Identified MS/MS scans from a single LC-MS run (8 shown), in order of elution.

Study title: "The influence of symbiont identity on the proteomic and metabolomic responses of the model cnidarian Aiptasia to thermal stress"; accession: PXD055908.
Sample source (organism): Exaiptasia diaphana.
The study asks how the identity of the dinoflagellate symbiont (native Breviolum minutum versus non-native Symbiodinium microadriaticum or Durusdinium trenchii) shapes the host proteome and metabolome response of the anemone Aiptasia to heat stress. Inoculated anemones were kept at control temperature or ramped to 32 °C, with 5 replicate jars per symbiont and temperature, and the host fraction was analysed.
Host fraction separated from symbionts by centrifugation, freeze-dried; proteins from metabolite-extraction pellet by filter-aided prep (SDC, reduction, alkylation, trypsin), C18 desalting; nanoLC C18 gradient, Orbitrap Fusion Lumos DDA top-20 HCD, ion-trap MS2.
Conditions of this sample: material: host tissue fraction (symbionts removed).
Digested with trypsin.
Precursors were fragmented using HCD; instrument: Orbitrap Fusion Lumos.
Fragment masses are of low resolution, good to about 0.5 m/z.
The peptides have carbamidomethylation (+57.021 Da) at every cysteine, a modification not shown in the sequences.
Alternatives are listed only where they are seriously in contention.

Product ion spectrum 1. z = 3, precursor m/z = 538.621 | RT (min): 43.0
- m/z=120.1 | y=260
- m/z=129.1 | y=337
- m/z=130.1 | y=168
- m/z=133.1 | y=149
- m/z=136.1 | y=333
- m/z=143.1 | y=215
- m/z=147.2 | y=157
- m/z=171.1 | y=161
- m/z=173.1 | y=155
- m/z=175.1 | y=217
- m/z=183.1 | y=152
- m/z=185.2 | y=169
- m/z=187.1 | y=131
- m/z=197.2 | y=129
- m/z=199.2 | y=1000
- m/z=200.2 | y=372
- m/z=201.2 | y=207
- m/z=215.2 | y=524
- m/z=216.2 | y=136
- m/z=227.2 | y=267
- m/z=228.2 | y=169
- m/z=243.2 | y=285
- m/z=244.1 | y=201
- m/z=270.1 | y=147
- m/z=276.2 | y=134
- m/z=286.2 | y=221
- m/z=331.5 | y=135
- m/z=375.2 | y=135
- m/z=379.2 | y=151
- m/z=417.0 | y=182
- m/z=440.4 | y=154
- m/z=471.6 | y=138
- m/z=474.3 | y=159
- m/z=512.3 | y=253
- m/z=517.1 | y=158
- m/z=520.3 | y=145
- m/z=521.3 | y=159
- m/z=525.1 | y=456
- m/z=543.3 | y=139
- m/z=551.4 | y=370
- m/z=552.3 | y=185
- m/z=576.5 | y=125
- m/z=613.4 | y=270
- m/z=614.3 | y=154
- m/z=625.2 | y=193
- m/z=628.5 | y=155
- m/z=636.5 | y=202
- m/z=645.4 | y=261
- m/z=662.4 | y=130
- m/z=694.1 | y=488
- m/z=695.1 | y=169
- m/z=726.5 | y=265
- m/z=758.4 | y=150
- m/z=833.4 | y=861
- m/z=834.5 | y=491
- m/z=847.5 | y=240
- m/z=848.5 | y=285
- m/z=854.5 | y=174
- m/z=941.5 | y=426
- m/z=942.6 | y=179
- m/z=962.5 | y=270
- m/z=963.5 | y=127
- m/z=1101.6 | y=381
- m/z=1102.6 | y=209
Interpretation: LIDGICSQLTHVTR with an M+1 precursor, probability 0.99
Intensity explained: 32%
Protein match: cysteine desulfurase (A0A913XE61)
Residues: 316-329
Fragment matches: a2 (199.2) | y12²⁺ (694.1) | y8 (941.5) | y9 or b10 (1101.6) | y9²⁺ or b10²⁺ (551.4) | y5 (613.4) | b2 (227.2) | y6 (726.5) | y4 or b5 (512.3) | y1 (175.1) | y11²⁺ (636.5) | y8 13C (942.6) | y7 (854.5) | y8²⁺ (471.6) | y3 (375.2) | y2 (276.2)

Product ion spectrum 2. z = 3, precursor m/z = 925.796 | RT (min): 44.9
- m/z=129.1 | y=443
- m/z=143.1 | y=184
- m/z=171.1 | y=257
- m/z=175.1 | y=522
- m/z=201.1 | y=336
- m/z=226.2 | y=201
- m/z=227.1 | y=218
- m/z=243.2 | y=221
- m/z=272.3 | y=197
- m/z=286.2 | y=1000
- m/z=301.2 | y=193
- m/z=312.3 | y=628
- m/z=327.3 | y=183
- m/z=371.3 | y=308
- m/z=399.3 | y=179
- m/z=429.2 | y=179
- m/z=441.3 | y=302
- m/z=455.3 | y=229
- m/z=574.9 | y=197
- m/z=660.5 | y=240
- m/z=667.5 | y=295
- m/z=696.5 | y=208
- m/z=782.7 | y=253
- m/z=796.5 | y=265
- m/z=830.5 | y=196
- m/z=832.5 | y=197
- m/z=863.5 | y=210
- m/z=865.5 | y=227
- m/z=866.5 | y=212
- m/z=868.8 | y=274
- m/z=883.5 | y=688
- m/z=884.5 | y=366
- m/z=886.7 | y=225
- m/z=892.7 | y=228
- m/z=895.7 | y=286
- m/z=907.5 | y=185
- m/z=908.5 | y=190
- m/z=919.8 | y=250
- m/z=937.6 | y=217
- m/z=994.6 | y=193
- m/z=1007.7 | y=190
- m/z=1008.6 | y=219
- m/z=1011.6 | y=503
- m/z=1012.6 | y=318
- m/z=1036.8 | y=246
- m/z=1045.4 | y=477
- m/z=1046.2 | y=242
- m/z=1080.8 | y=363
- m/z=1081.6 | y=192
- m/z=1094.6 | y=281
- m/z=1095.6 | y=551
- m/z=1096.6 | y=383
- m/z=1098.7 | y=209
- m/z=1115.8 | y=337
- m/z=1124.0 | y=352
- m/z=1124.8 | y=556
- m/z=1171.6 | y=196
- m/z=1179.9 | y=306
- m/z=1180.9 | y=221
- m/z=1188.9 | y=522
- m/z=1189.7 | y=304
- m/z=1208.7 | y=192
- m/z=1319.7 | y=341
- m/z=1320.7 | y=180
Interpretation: VADIESAGNKLIEDGNHQSELIEHR with an M+1 precursor, probability 0.99
Intensity explained: 56%
Protein match: Spectrin alpha chain (A0A913XIN2)
Residues: 1872-1896
Fragment matches: b3 (286.2) | y7 (883.5) | y2 (312.3) | y21²⁺ (1188.9) | y1 (175.1) | y8 (1011.6) | y18²⁺ (1045.4) | y7 13C (884.5) | y19²⁺ (1080.8) | y20²⁺ (1124.0) | y11 (1319.7) | y8 13C (1012.6) | y3 (441.3) | y5 (667.5) | y15²⁺ (895.7) | y6 (796.5) | b2 (171.1) | y13²⁺ (782.7) | precursor-H2O³⁺ (919.8) | y11²⁺ or b19³⁺ (660.5) | y24³⁺ (892.7) | y7-H2O (865.5) | y15-H2O²⁺ or y24-H2O³⁺ (886.7) | b18-H2O²⁺ (937.6) | b11 (1098.7) | y9²⁺ (574.9) | y8-NH3 (994.6) | y17-H2O²⁺ (1007.7) | a2 (143.1) | y11 13C (1320.7) | b9²⁺ (429.2) | b4 (399.3)

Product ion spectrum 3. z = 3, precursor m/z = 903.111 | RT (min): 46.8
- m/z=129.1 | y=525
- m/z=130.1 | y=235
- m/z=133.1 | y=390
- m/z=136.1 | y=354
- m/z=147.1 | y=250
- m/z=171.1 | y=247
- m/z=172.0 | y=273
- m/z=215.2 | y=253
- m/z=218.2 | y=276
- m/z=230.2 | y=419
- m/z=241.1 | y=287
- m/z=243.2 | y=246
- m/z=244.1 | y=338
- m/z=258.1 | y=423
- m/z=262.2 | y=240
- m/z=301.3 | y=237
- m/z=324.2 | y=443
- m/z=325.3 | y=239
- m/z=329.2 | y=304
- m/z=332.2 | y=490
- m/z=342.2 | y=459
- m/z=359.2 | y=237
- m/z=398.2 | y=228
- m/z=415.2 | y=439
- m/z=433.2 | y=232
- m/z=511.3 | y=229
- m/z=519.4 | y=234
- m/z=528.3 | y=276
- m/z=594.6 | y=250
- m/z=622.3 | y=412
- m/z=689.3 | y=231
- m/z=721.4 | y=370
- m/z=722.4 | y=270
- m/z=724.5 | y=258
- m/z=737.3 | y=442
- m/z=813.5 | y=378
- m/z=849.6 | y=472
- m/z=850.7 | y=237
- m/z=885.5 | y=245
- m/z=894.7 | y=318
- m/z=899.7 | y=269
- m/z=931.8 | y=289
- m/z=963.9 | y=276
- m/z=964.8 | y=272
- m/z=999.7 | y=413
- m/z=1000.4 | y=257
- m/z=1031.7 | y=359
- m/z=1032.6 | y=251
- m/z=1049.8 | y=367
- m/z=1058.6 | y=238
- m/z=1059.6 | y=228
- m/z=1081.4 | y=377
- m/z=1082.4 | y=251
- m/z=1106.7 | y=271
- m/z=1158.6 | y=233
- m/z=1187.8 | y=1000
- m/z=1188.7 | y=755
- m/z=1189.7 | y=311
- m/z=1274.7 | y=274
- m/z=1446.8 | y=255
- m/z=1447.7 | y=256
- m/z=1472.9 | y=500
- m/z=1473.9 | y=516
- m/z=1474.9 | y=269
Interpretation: NGCTIVAEGANM[Oxidation]PTSPGAIKVFQEAK with an M+1 precursor, probability 0.90 / NGCTIVAEGAN[Deamidated]M[Oxidation]PTSPGAIKVFQEAK, probability 0.05
Intensity explained: 44%
Protein match: Glutamate dehydrogenase (A0A913XDK2)
Residues: 340-365
Fragment matches, assuming the first: y11 (1187.8) | y11 13C (1188.7) | y1-H2O (129.1) | y14 13C (1473.9) | y14 (1472.9) | b3 (332.2) | y7 (849.6) | y14²⁺ (737.3) | b4-H2O (415.2) | y5 (622.3) | y21²⁺ (1081.4) | y6 (721.4) | y20²⁺ (1031.7) | y18²⁺ (931.8) | y2 (218.2) | b5-H2O (528.3) | y12 (1274.7) | b2 (172.0) | y1 (147.1) | y11²⁺ (594.6) | b9-NH3 (885.5) | y7 13C (850.7) | b4 (433.2)

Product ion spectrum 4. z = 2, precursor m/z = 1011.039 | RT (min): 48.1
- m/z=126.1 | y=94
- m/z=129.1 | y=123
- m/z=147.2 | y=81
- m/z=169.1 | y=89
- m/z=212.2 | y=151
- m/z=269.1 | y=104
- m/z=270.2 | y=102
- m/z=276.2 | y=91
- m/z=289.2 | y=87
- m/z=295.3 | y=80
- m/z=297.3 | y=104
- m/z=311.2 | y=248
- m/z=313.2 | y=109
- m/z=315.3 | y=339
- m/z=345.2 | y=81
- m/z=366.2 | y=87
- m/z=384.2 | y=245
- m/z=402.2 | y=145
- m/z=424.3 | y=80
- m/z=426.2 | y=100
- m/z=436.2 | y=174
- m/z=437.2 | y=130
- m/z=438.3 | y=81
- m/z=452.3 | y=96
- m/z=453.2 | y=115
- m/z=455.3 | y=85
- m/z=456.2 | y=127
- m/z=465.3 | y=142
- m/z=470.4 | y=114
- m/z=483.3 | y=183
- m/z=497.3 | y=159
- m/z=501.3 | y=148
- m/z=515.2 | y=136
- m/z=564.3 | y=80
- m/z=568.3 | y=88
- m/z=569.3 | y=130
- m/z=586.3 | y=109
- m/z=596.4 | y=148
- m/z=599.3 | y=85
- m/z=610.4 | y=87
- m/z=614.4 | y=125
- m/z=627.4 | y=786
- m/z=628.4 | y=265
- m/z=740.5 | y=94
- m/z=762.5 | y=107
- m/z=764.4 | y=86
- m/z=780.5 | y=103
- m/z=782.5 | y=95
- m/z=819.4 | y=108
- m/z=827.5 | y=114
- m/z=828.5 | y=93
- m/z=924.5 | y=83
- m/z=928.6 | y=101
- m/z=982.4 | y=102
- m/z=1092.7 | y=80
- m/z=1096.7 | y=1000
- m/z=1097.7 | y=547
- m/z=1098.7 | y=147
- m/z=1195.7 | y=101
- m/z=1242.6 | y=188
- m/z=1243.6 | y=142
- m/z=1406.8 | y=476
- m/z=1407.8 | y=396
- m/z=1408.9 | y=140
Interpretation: VGGTADLPNVPATSLPSQPAK with an M+1 precursor, probability 0.98
Intensity explained: 53%
Protein match: Charged multivesicular body protein 4b (A0A913XAQ2)
Residues: 177-197
Fragment matches: y11 (1096.7) | y6 (627.4) | y11 13C (1097.7) | y14 (1406.8) | y14 13C (1407.8) | y3 or b4 (315.3) | y6 13C (628.4) | b6-H2O (483.3) | b6 (501.3) | b7-H2O (596.4) | b7 (614.4) | a2 or y1-H2O (129.1) | y8 (827.5) | a7 (586.3) | y3-H2O or b4-H2O (297.3) | y12 (1195.7) | y9 (928.6) | y7 (740.5) | y6-NH3 (610.4) | b10 (924.5) | y1 (147.2) | b12 (1092.7)

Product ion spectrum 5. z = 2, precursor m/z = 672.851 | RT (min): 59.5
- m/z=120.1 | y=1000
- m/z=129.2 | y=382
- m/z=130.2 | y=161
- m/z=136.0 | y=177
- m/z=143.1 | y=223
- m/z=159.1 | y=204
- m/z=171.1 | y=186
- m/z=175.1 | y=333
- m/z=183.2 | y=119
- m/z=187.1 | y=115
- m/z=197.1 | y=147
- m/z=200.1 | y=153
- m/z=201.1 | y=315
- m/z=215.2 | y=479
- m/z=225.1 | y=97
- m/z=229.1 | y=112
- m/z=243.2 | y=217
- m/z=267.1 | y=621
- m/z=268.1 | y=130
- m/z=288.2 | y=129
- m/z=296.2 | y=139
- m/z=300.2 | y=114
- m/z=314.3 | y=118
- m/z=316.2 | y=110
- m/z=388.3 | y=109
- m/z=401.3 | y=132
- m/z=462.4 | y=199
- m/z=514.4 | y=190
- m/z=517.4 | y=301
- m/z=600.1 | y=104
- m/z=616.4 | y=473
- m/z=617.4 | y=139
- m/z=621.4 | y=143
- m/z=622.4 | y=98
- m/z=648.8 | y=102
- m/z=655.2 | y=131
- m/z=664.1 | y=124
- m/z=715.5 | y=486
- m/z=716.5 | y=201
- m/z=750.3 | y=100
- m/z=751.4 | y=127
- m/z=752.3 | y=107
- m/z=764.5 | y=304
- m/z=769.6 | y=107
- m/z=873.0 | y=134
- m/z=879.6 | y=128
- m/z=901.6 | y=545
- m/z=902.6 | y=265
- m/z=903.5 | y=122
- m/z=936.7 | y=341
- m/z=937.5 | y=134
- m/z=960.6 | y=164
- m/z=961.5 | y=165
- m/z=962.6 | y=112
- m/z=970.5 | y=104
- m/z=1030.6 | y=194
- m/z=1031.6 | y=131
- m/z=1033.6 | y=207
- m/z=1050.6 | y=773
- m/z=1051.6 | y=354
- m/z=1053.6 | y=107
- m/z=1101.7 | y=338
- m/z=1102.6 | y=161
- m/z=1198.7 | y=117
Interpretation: ELAEWVVENVR with an M+1 precursor, probability 0.99
Intensity explained: 36%
Protein match: Reticulocalbin-3 (A0A913XEB8)
Residues: 97-107
Fragment matches: y7 (901.6) | y6 (715.5) | a2 (215.2) | y5 (616.4) | y9 (1101.7) | y1 (175.1) | y4 (517.4) | y7 13C (902.6) | b2 (243.2) | imm. W (159.1) | y6 13C (716.5) | y8 (1030.6) | y9 13C (1102.6) | y5 13C (617.4) | b3-H2O (296.2) | y8 13C (1031.6) | b3 (314.3) | y3 (388.3) | b9-NH3 (1053.6) | b2-H2O (225.1)

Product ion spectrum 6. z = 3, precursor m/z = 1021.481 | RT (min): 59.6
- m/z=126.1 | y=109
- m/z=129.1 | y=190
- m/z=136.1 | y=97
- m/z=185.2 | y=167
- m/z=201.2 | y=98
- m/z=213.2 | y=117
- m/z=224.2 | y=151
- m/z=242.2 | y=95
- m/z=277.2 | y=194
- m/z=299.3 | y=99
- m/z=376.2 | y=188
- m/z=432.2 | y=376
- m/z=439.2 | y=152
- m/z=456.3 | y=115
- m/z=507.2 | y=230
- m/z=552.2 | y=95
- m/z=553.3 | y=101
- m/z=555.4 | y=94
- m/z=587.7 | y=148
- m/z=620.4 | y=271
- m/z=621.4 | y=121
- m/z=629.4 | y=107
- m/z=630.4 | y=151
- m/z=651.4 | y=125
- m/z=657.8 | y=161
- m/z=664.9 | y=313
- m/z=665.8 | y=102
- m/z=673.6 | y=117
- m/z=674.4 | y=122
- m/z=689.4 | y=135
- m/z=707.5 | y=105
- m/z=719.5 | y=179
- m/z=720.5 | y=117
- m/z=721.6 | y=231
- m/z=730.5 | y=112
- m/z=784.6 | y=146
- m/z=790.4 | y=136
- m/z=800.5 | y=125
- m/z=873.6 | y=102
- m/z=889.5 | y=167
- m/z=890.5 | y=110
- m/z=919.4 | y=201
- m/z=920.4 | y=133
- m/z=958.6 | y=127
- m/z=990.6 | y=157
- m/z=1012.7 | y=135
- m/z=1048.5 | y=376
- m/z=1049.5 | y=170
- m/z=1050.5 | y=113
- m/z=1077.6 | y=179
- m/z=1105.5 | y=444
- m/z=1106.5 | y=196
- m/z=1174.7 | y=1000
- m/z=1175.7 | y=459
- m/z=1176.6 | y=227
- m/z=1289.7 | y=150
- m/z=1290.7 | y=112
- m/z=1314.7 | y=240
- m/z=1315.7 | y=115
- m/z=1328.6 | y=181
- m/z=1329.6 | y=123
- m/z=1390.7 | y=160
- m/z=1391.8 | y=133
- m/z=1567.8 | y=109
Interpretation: RCDPCTEEGPGSILVTDPSTGLVLCEAK with an M+1 precursor, probability 0.99
Intensity explained: 62%
Protein match: Aldehyde dehydrogenase domain-containing protein (A0A913WQ68)
Residues: 53-80
Fragment matches: y11 (1174.7) | y11 13C (1175.7) | b9 (1105.5) | b8 (1048.5) | b3 (432.2) | b12-H2O²⁺ (664.9) | y5 (620.4) | y4 (507.2) | b7 (919.4) | b9 13C (1106.5) | a1 or y1-H2O (129.1) | b12-H2O (1328.6) | y10 (1077.6) | y6 (719.5) | b8 13C (1049.5) | y8 (889.5) | y13 (1390.7) | y9 (990.6) | b11²⁺ (630.4) | y12 (1289.7) | b6 (790.4) | b5 (689.4) | b7 13C (920.4) | y13 13C (1391.8) | b12-H2O 13C (1329.6) | y5 13C (621.4) | y12 13C (1290.7) | b13²⁺ (730.5) | y8 13C (890.5) | b9²⁺ (553.3) | b2-H2O (299.3) | y2-NH3 (201.2)

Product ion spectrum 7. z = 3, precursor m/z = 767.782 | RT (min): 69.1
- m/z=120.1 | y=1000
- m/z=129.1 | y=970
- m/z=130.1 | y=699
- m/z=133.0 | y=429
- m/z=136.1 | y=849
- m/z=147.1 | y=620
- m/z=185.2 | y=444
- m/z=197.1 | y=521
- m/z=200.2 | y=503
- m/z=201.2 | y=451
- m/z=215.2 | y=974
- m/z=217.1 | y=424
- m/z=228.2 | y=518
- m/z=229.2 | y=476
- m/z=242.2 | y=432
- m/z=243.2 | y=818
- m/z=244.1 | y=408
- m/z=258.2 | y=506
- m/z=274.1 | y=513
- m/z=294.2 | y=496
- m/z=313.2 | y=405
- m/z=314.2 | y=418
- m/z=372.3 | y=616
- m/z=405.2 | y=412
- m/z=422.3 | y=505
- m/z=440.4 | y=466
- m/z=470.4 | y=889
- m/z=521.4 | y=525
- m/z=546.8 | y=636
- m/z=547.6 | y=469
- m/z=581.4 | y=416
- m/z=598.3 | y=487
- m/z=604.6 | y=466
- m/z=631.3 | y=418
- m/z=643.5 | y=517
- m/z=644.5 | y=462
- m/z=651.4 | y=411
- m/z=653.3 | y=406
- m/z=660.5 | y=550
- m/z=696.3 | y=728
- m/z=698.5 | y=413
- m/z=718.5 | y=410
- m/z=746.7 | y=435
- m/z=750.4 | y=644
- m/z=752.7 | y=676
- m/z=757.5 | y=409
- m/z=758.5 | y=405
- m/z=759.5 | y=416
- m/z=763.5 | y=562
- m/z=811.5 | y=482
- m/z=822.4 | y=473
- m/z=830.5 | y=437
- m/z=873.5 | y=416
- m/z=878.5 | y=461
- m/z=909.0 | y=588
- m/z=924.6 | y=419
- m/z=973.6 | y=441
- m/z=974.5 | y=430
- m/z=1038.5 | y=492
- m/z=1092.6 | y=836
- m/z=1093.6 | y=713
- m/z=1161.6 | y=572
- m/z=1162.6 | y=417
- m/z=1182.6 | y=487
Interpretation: EIEIAQILALNPALNVKPTPR with an M+1 precursor, probability 0.95
Intensity explained: 30%
Protein match: Kinesin motor domain-containing protein (A0A913WNU7)
Residues: 54-74
Fragment matches: a2 (215.2) | y4 (470.4) | y10 (1092.6) | b2 (243.2) | y13²⁺ (696.3) | y10 13C (1093.6) | y14²⁺ (752.7) | y10²⁺ (546.8) | b3 (372.3) | y17²⁺ (909.0) | y12²⁺ (660.5) | y5 (598.3) | y7 (811.5) | y8 (924.6) | y16²⁺ (873.5) | b12²⁺ (653.3)

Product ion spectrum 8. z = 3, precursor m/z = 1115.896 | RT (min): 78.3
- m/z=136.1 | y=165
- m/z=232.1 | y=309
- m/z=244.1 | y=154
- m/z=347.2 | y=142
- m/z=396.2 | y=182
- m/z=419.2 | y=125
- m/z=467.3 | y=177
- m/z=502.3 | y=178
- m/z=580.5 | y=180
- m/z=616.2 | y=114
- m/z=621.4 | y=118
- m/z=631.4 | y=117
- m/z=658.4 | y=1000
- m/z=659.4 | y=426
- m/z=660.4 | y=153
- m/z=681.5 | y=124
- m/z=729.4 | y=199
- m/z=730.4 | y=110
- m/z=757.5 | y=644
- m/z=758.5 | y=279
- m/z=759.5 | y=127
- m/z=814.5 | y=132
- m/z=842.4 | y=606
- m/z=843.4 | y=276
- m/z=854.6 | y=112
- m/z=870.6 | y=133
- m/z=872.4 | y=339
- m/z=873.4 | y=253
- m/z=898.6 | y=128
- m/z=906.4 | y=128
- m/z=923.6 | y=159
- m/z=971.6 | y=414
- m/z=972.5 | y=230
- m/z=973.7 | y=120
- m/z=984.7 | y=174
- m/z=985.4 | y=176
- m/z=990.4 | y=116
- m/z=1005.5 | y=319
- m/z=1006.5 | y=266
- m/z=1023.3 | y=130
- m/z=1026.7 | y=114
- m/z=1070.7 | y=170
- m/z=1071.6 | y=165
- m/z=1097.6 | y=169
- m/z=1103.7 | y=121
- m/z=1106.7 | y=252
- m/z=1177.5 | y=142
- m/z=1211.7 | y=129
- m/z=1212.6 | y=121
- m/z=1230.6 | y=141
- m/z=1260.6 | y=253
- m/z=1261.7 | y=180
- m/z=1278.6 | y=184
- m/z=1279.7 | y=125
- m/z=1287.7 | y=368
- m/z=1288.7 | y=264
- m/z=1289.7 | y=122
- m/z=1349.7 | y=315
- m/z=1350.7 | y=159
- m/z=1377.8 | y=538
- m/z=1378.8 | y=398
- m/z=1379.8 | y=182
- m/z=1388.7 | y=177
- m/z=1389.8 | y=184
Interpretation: RDDDNLIYTATVPLGQALTGCVVDVPTLDGR with an M+1 precursor, probability 0.99
Intensity explained: 68%
Protein match: DnaJ homolog subfamily B member 13 (A0A913XY83)
Residues: 219-249
Fragment matches: y6 (658.4) | y7 (757.5) | b7 (842.4) | b12 (1377.8) | y6 13C (659.4) | y9 (971.6) | b12 13C (1378.8) | y12 (1287.7) | y8 (872.4) | b8 (1005.5) | a12 (1349.7) | y2 (232.1) | y7 13C (758.5) | b7 13C (843.4) | y12 13C (1288.7) | b11-H2O (1260.6) | b9 (1106.7) | y9 13C (972.5) | b6 (729.4) | b11 (1278.6) | y13 13C (1389.8) | b4 (502.3) | y13 (1388.7) | y19²⁺ (984.7) | y10 (1070.7) | imm. Y (136.1) | a2 (244.1) | b10 (1177.5) | y3 (347.2) | y11 (1230.6) | y17-H2O²⁺ (870.6) | b11 13C (1279.7) | b5 (616.2) | b6 13C (730.4)